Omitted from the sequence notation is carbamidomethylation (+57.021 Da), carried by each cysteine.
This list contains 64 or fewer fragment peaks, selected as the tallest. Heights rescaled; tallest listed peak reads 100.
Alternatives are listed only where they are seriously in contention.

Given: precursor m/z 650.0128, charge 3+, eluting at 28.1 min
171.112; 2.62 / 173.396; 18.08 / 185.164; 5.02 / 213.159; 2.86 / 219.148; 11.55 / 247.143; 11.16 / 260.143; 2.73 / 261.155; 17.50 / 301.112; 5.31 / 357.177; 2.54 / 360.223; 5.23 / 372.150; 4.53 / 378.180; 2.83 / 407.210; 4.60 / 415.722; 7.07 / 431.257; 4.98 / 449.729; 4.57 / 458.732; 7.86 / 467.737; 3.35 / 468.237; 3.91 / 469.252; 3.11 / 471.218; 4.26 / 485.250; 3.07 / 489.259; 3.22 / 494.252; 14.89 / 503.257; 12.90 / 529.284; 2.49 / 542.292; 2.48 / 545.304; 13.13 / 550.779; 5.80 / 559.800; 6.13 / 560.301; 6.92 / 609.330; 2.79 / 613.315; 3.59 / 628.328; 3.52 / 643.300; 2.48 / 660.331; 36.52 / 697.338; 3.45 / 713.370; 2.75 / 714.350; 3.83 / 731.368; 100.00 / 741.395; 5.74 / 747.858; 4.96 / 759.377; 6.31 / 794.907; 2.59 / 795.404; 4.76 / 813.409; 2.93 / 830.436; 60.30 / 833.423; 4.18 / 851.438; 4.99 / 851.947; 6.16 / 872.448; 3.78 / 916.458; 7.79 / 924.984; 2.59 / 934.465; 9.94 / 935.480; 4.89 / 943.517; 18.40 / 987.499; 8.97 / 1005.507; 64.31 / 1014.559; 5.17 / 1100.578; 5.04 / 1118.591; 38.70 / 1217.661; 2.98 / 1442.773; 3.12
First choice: VFMKPETTALVAN[Deamidated]NAVNK
How sure: 0.95
Mods: deamidation on N13
Calculated monoisotopic mass: 1947.0135 Da
Bond coverage: 13 of 17
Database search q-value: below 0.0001
Protein match: Cyclic pyranopterin monophosphate synthase (moaC, A0A0D8FXC7)
Residues: 36-53
Organism: Ferrimicrobium acidiphilum
Neutral mass: 1947.017 Da
Order taken from the database: K4-T7, N17-K18
Fragment matches:
171.112; 2.62 [VA internal] / 173.396; 18.08 [?] / 185.164; 5.02 [LV-CO internal] / 213.159; 2.86 [LV internal] / 219.148; 11.55 [a2] / 247.143; 11.16 [b2] / 260.143; 2.73 [MK internal] / 261.155; 17.50 [y2] / 301.112; 5.31 [AN[Deamidated]N internal] / 357.177; 2.54 [?] / 360.223; 5.23 [y3] / 372.150; 4.53 [AN[Deamidated]NA internal] / 378.180; 2.83 [b3] / 407.210; 4.60 [y8-NH3^2+] / 415.722; 7.07 [y8^2+] / 431.257; 4.98 [y4] / 449.729; 4.57 [?] / 458.732; 7.86 [b8-H2O^2+] / 467.737; 3.35 [b8^2+] / 468.237; 3.91 [b8^2+ 13C] / 469.252; 3.11 [?] / 471.218; 4.26 [?] / 485.250; 3.07 [?] / 489.259; 3.22 [b4-NH3] / 494.252; 14.89 [b9-H2O^2+] / 503.257; 12.90 [b9^2+] / 529.284; 2.49 [?] / 542.292; 2.48 [?] / 545.304; 13.13 [y5] / 550.779; 5.80 [?] / 559.800; 6.13 [b10^2+] / 560.301; 6.92 [b10^2+ 13C] / 609.330; 2.79 [b11^2+] / 613.315; 3.59 [PETTAL internal] / 628.328; 3.52 [?] / 643.300; 2.48 [y6-NH3] / 660.331; 36.52 [y6] / 697.338; 3.45 [?] / 713.370; 2.75 [y14-NH3^2+] / 714.350; 3.83 [y7-NH3] / 731.368; 100.00 [y7] / 741.395; 5.74 [?] / 747.858; 4.96 [?] / 759.377; 6.31 [b14^2+] / 794.907; 2.59 [b15^2+] / 795.404; 4.76 [b15^2+ 13C] / 813.409; 2.93 [y8-NH3] / 830.436; 60.30 [y8] / 833.423; 4.18 [b7] / 851.438; 4.99 [y16^2+] / 851.947; 6.16 [y16^2+ 13C] / 872.448; 3.78 [?] / 916.458; 7.79 [b8-H2O] / 924.984; 2.59 [y17^2+] / 934.465; 9.94 [b8] / 935.480; 4.89 [?] / 943.517; 18.40 [y9] / 987.499; 8.97 [b9-H2O] / 1005.507; 64.31 [b9] / 1014.559; 5.17 [y10] / 1100.578; 5.04 [b10-H2O] / 1118.591; 38.70 [b10] / 1217.661; 2.98 [b11] / 1442.773; 3.12 [?]

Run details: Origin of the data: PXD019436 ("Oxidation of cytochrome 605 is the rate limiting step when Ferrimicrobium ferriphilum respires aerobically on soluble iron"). The biological material was derived from Ferrimicrobium acidiphilum DSM 19497. Sample conditions: run type: fraction series; strain: DSM 19497; material: cells; fraction: basic reverse phase fraction 11. Digestion protease: trypsin. For these measurements the instrument was Orbitrap Fusion and fragmentation was done by HCD.